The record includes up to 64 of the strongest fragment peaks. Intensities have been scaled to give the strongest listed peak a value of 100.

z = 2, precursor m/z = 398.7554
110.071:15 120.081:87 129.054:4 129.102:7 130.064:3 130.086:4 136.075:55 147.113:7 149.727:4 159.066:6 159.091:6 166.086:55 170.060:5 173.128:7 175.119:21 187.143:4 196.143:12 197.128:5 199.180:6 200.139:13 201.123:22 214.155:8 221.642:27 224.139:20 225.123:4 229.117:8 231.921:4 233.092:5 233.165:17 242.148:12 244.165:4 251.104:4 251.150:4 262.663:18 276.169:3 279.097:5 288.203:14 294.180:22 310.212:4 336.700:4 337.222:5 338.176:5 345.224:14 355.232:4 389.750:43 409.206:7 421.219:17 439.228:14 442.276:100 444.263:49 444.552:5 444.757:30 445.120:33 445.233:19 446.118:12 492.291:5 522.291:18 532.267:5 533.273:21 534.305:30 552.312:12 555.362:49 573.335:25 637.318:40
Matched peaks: y1 175.119 | a2 214.155 | y4++ 221.642 | b2-H2O 224.139 | b2-NH3 225.123 | b2 242.148 | y2 288.203 | b3-H2O 337.222 | y3 345.224 | b3 355.232 | precursor-H2O++ 389.750 | y4 442.276 | y5 555.362
Assignment: QLLPGIR
Match confidence: 0.95
Modifications: none
Molecular formula: C36H65N11O9
Calculated monoisotopic mass: 795.4967 Da
Matched intensity: 29%
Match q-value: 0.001
Protein match: Adenosylhomocysteinase (AHCY, P23526)
Observed mass: 795.496 Da
Specificity: one end was not made by the enzyme

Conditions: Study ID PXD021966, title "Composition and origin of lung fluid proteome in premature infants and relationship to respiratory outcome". Origin (species): Homo sapiens. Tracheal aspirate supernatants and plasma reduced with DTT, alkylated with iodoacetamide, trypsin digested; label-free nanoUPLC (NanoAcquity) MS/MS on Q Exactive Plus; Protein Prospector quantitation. Sample conditions: material: tracheal aspirate; clinical group: intubated premature infant with lung injury. The digesting enzyme was trypsin. The method of fragmentation was HCD.